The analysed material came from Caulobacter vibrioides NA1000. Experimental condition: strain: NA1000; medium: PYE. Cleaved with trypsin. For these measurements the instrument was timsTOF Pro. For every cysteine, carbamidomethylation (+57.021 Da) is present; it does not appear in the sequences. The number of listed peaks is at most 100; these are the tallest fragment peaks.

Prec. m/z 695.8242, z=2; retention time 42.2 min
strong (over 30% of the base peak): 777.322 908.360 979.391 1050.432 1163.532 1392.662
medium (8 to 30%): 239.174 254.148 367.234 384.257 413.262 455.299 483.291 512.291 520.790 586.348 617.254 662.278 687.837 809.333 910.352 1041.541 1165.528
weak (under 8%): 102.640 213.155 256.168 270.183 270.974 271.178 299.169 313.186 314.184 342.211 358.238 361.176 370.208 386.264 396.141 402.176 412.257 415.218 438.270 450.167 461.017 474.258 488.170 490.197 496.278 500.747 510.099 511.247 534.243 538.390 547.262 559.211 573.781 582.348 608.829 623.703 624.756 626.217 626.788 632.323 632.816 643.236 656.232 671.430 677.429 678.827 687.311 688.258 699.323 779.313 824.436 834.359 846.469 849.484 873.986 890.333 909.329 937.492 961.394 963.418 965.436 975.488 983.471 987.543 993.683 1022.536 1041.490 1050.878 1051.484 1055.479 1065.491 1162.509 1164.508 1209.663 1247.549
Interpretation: AGVLAAMDDWDAR
How sure: high
PTMs: none
Molecular formula: C59H91N17O20S
Precursor mass error: -0.6 ppm
Intensity explained: 39%
Bond coverage: 7 of 12
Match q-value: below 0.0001
Protein: EcsC family protein (CCNA_01786, A0A0H3CAB3)
Residues: 155-167
Neutral mass: 1389.634 Da
Order not fixed by the main ion series: A1-V3, W10-R13
Assigned peaks: y4 = 547.262; y5 = 662.278; y6 = 777.322; y7 = 908.360; y8 = 979.391; y8++ = 490.197; y9 = 1050.432; y10 = 1163.532; b5 = 412.257; b6 = 483.291; y7-H2O = 890.333; y8-H2O = 961.394; a6 = 455.299; p-NH3++ = 687.311; internal GVL = 270.183